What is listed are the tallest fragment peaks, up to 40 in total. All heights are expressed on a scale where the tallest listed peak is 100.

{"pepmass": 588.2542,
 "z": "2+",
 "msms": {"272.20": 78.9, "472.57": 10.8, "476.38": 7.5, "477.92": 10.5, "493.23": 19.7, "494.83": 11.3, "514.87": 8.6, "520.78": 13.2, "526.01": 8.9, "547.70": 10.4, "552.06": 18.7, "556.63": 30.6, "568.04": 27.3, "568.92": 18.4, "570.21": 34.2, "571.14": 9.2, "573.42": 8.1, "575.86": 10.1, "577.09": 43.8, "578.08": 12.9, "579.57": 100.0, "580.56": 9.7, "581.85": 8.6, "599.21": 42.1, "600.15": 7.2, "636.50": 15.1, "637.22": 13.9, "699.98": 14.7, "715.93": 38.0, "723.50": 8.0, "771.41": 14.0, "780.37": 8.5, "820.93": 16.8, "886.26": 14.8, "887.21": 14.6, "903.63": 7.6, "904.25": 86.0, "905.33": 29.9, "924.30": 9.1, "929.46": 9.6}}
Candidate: M[Oxidation]VDNTPDDPR
P(correct): 99%
Also possible: none found
Modified residues: oxidation on M1 | Formula: C46H74N14O20S | Theoretical neutral mass: 1174.4925 Da | Share of listed intensity explained: 51% | Cleavages seen: 5 of 9 | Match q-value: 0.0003 | Stretches of unproven order: D3-N4, P6-D8, P9-R10
Identified fragments:
- 272.20: y2
- 599.21: y5
- 929.46: y8
- 514.87: y9(2+)
- 476.38: b4
- 577.09: b5
- 904.25: b8
- 886.26: b8-H2O
- 579.57: precursor-H2O(2+)
- 578.08: b5 13C
- 600.15: y5 13C
- 905.33: b8 13C

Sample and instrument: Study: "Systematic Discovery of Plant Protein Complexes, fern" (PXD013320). The sample material stems from Ceratopteris richardii. Digestion enzyme: trypsin. MS/MS acquired on Orbitrap Fusion. Low-resolution MS/MS; allow 0.5 m/z on fragment masses.